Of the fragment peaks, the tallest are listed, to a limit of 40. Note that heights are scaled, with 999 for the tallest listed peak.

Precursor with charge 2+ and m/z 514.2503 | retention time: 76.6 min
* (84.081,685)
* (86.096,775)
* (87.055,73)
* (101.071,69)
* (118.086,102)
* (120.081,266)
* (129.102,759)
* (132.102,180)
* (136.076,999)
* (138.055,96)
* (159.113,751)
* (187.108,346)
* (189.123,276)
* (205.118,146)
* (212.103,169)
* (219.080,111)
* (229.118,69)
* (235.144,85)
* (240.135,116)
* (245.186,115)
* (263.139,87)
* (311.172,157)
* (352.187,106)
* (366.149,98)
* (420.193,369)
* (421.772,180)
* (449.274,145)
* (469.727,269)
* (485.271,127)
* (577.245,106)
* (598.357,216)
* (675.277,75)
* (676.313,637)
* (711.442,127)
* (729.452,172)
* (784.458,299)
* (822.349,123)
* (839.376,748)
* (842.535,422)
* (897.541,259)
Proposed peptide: AM(ox)FPNVYVA
Match confidence: 99%
PTMs: oxidation on M2; Calculated monoisotopic mass: 1026.4845 Da; Mass error: +1.5 ppm; Explained intensity: 34%; Cleavages seen: 5 of 8; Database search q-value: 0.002; Taxon: Homo sapiens
Peaks accounted for: 189.123 -> y2 | 352.187 -> y3 | 219.080 -> b2 | 366.149 -> b3 | 577.245 -> b5 | 676.313 -> b6 | 839.376 -> b7 | 822.349 -> b7-NH3 | 311.172 -> int PNV | 87.055 -> immonium N | 120.081 -> immonium F | 136.076 -> immonium Y

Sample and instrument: Sample organism: Homo sapiens. The sample: run type: fraction series; strain: SK-N-MC expressing HLA-A*02:01; material: cells; health: Ewing sarcoma; treatment: interferon gamma; dose: 100 IU/mL; time: 24 h; extract: HLA class I peptides (bb7.2 immunoprecipitation); fraction: 5. Sample preparation did not include digestion with a protease. How were the spectra acquired? On Orbitrap Fusion, using HCD.